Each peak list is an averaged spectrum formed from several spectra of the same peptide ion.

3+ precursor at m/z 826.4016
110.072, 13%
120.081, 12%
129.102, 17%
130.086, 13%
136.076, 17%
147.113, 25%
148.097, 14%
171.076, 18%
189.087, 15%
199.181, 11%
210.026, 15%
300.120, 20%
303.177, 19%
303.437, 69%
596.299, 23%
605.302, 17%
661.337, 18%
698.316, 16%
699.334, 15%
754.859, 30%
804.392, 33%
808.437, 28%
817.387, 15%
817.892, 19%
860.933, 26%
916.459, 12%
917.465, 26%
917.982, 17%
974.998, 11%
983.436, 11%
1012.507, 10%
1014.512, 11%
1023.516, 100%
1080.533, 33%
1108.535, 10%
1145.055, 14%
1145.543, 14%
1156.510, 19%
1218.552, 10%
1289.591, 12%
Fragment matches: 303.177 [y3], 698.316 [y13²⁺], 754.859 [y14²⁺], 804.392 [y15²⁺], 860.933 [y16²⁺], 974.998 [y18²⁺], 1023.516 [y19²⁺], 1080.533 [y20²⁺], 1145.055 [y21²⁺], 189.087 [b2], 1014.512 [y19-H2O²⁺], 171.076 [b2-H2O], 300.120 [b3-H2O], 120.081 [imm F], 1145.543 [y21²⁺ isotope]
Matches:
  STENPDLLVLEFRNDTSAGDGAR (fairly high)
Modifications: none | Molecular formula: C103H165N31O40 | Calculated monoisotopic mass: 2476.1830 Da | Intensity explained: 45% | Organism: Escherichia coli

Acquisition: Species sampled: Escherichia coli. Fragmented using HCD.